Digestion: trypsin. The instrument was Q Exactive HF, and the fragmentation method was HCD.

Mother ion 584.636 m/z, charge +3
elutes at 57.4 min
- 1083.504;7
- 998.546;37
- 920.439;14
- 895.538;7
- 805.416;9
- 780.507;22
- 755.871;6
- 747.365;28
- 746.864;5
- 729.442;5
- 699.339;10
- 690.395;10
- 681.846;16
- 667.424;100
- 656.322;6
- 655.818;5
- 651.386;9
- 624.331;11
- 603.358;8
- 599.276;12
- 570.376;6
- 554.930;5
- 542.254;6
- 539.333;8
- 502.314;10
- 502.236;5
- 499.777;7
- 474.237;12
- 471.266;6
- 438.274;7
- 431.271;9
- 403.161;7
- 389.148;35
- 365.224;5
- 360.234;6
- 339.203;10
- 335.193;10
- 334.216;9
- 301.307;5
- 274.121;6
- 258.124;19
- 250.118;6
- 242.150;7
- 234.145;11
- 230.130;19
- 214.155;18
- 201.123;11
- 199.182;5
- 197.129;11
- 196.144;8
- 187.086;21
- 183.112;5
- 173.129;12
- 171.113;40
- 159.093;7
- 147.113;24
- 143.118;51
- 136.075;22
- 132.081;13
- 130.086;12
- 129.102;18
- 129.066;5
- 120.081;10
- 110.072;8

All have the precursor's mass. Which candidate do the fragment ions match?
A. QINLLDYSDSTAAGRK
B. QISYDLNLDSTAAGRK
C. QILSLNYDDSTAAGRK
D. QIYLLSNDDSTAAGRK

C - QILSLNYDDSTAAGRK.

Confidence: 0.99
Ions assigned: 747.365 y14-17^2+; 147.113 y1; 136.075 imm(Y); 214.155 a2; 129.102 y1-18; 920.439 y9; 599.276 y11^2+; 130.086 y1-17; 502.314 y5; 690.395 y7; 699.339 y13^2+; 651.386 b6-18; 431.271 y4; 805.416 y8; 603.358 y6; 1083.504 y10; 242.150 b2; 755.871 y14^2+; 542.254 y10^2+; 360.234 y3; 656.322 y12^2+ iso1; 746.864 y14-18^2+; 655.818 y12^2+